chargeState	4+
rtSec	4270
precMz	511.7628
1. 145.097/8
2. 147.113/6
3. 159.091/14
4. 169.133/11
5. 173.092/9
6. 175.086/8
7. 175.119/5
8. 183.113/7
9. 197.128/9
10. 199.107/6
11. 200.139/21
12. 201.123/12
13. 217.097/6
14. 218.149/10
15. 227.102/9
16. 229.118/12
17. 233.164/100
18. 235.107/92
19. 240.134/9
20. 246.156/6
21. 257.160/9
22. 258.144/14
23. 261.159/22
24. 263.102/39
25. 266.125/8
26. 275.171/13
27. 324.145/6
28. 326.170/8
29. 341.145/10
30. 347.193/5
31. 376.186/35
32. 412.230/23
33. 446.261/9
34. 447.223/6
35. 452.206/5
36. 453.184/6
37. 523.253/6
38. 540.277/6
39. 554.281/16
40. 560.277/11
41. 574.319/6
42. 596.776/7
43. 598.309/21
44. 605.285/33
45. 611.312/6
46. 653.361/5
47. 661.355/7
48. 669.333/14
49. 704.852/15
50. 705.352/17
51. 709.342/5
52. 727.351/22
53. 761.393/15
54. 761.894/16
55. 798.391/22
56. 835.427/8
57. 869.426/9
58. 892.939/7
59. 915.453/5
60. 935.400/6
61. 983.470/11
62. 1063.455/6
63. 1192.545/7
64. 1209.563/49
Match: FLDFLAKPENAAEWHQK [confident]
PTMs: none
Matched intensity: 79%
Bond coverage: 14 of 16
Fragment ions: 147.113 y1 +K | 275.171 y2 +Q | 412.230 y3 +H | 598.309 y4 +W | 727.351 y5 +E | 798.391 y6 +A | 869.426 y7 +A | 983.470 y8 +N | 1209.563 y10 +PE | 605.285 y10(2+) | 669.333 y11(2+) +K | 704.852 y12(2+) +A | 761.393 y13(2+) +L | 261.159 b2 +FL | 376.186 b3 +D | 523.253 b4 +F | 257.160 y2-18 | 258.144 y2-17 | 709.342 y5-18 | 1192.545 y10-17 | 596.776 y10-17(2+) | 233.164 a2 | 199.107 int(PE-28) | 200.139 int(AK) | 201.123 int(LD-28) | 227.102 int(PE) | 229.118 int(LD) | 235.107 int(DF-28) | 263.102 int(DF) | 266.125 int(HQ) | 324.145 int(WH) | 341.145 int(PEN) | 447.223 int(DFLA) | 452.206 int(WHQ) | 453.184 int(EWH) | 159.091 imm(W) | 705.352 y12(2+)+i | 761.894 y13(2+)+i

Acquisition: Digestion protease: trypsin. Fragmentation: HCD; instrument: Q Exactive HF.